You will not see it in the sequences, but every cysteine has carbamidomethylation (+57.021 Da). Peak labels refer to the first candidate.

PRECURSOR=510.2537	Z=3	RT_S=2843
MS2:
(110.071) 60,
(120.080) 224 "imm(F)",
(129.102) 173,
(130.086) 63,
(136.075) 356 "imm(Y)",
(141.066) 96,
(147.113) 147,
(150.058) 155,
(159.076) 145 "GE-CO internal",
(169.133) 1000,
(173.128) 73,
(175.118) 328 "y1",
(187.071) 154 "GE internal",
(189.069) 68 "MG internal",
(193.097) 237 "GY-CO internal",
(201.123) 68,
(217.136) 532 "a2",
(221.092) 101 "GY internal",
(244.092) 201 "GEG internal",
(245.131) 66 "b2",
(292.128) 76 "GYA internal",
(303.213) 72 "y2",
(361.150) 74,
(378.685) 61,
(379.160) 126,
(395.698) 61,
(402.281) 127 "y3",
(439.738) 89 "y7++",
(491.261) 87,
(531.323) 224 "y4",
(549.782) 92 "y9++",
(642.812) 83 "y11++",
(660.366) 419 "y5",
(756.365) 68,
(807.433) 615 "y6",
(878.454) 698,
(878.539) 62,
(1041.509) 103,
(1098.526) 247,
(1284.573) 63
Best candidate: LMGEGYAFEEVKR (confidence 99%)
Mods: none; Molecular formula: C68H105N17O21S; Monoisotopic mass: 1527.7392 Da; Error: +0.1 ppm; Bond coverage: 9 of 12; From protein: E3 ubiquitin-protein ligase CBL-B (CBLB, Q13191); Position in protein: 939-951; Precursor neutral mass: 1527.739 Da

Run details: Derived from Homo sapiens. Conditions of this sample: clinical group: histologically normal; time: adult; material: CD8+ T cells; extract: basic reversed-phase peptide fractionation; method: basic reversed-phase fractionation, LTQ Orbitrap Elite; fraction: 12. Digestion was done with trypsin. Fragmentation: HCD.